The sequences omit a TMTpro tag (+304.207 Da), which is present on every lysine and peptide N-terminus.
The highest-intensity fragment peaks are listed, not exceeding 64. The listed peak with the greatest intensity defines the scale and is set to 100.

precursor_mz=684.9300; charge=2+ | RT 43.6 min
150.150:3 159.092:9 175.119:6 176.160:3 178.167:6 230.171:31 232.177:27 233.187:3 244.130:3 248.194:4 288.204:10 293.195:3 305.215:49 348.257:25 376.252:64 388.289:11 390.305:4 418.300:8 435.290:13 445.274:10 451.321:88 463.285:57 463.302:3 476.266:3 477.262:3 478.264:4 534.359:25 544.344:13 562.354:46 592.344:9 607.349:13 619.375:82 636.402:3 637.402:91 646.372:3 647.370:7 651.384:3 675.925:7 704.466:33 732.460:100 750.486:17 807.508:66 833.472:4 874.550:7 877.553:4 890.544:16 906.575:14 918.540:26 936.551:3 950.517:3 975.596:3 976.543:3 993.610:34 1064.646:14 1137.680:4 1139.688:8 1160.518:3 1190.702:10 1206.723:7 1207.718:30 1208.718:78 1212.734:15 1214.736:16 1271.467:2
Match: GLSGIWK (0.85)
Modifications: only the fixed ones
Formula: C52[13C]14H107N11[15N]4O15
Precursor error: +2.4 ppm
Intensity explained: 53%
Bonds covered: 4 of 6
Species: Mus musculus
Order not shown by the fragments: G1-S3
Assignments:
Imm-W	159.092
cleaved tag	305.215
y1	451.321
a3	534.359
b3-H2O	544.344
b3	562.354
b4	619.375
y2	637.402
parent-H2O²⁺	675.925
a5	704.466
b5	732.460
y3	750.486
y4	807.508
a6	890.544
b6	918.540

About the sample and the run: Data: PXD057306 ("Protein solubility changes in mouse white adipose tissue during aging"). The sample was obtained from Mus musculus. Tissue fractions run on short SDS gels, in-gel trypsin digestion, 18-plex TMT labeling, pooling, basic pH reverse phase fractionation; nano C18 90 min gradient, Q Exactive HF data-dependent HCD MS/MS. Experimental condition: run type: fraction series; material: white adipose tissue; fraction: basic pH reverse phase fraction 40. The protein sample was treated with trypsin for digestion. Peptides were fragmented with HCD and the spectra were recorded on Q Exactive HF.